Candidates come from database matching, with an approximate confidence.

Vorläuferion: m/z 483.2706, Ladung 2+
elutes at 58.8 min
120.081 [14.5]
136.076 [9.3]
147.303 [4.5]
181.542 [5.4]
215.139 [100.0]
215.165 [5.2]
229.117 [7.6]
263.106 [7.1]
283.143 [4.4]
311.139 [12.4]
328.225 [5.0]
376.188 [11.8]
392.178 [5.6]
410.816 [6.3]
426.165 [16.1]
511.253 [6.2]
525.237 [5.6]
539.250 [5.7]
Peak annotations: 215.14: y2 +PV | 328.23: y3 +L | 229.12: b2 +LD | 376.19: b3 +F | 539.25: b4 +Y | 511.25: a4 | 283.14: int FY-CO | 311.14: int FY | 426.17: int DFY | 525.24: int DFYV | 120.08: immonium F | 136.08: immonium Y
Proposed peptide: LDFYVLPV - 0.99
Mods: none
Chemical formula: C49H72N8O12
Precursor mass error: -0.3 ppm
Explained intensity: 85%
Cleavages seen: 5 of 7
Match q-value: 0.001
Precursor neutral mass: 964.527 Da
Specificity: one end was not made by the enzyme

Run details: organism=Homo sapiens. Metaproteomics of stool from recurrent Clostridioides difficile infection patients treated with lyophilized fecal microbiota transplant (LFMT) or lyophilized sterile fecal filtrate (LSFF), at baseline and 24 weeks after treatment. The investigational products themselves were also compared, split into soluble and insoluble fractions. The runs here appear to be the investigational product fractions. The digest was prepared with trypsin. Tandem mass spectra were obtained on Orbitrap Exploris 480 by means of HCD fragmentation.